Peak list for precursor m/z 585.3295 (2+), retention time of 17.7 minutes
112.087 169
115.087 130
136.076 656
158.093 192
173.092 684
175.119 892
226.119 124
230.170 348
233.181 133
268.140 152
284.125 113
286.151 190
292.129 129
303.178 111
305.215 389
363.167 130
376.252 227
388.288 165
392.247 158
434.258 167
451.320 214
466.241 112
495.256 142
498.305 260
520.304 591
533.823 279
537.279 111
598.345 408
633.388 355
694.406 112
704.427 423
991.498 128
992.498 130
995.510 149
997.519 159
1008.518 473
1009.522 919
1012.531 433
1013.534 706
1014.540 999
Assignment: [+304.2071]-SQIAYQR [0.99]
Theoretical neutral mass: 1168.6525 Da; Error: -6.9 ppm; Share of listed intensity explained: 36%; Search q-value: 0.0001; Source protein: Isoform 3 of Caldesmon (CALD1, Q05682-3); Location: 17-23; Observed mass: 1168.644 Da
Labelled peaks: 112.087: R-NH3 immonium; 136.076: Y immonium; 158.093: y_1-NH3; 175.119: y_1; 286.151: y_2-NH3; 303.178: y_2; 305.215: cleaved tag; 363.167: int(AYQ); 392.247: b_1; 466.241: y_3; 520.304: b_2; 537.279: y_4; 633.388: b_3; 704.427: b_4

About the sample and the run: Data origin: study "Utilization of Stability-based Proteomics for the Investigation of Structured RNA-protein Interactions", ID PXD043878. organism=Homo sapiens. Recorded for this sample: strain: LNCaP; material: nuclear lysate. Peptides were produced with trypsin as the protease. Setup: Orbitrap Exploris 480, HCD.